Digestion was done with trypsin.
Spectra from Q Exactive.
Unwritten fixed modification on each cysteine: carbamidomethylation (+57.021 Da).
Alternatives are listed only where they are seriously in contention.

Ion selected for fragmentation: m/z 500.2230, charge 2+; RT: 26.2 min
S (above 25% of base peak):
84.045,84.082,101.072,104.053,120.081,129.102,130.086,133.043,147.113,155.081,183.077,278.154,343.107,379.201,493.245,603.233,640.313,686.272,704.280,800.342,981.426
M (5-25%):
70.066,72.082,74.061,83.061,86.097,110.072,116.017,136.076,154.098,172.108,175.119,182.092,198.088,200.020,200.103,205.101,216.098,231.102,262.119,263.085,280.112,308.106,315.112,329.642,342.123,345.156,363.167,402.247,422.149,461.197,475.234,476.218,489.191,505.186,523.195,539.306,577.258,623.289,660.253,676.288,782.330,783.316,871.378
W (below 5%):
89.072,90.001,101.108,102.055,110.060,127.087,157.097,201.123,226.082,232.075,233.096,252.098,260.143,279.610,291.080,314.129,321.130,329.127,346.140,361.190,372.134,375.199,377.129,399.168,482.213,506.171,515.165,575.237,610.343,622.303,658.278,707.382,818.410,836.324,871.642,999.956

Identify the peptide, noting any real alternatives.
{"QACFNTMK": "very strong, 99%"}

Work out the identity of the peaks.
74.061 (imm T), 84.045 (imm Q-NH3), 84.082 (imm K-NH3), 101.072 (a1), 101.108 (imm K), 104.053 (imm M), 120.081 (imm F), 129.102 (y1-H2O), 130.086 (y1-NH3), 133.043 (imm C(cam)), 147.113 (y1), 172.108 (a2), 182.092 (b2-H2O), 183.077 (b2-NH3), 198.088 (internal NT-H2O), 200.103 (b2), 205.101 (internal TM-CO), 216.098 (internal NT), 232.075 (internal AC), 233.096 (internal TM), 260.143 (y2-H2O), 262.119 (internal FN), 278.154 (y2), 280.112 (internal CF-CO), 308.106 (internal CF), 342.123 (b3-H2O), 343.107 (b3-NH3), 345.156 (internal FNT-H2O), 361.190 (y3-H2O), 363.167 (internal FNT), 379.201 (y3), 422.149 (internal CFN), 475.234 (y4-H2O), 476.218 (y4-NH3), 489.191 (b4-H2O), 493.245 (y4), 523.195 (internal CFNT), 603.233 (b5-H2O), 622.303 (y5-H2O), 623.289 (y5-NH3), 640.313 (y5), 704.280 (b6-H2O), 782.330 (y6-H2O), 783.316 (y6-NH3), 800.342 (y6), 871.378 (y7)

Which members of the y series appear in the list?
y1, y2, y3, y4, y5, y6 and y7.

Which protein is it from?
Small ribosomal subunit protein uS3 (rpsC, A0A0B7H212, Treponema phagedenis), residues 138 to 145.

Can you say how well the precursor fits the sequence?
The expected m/z is 500.2230, making the error +0.1 ppm.

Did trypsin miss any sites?
No missed sites.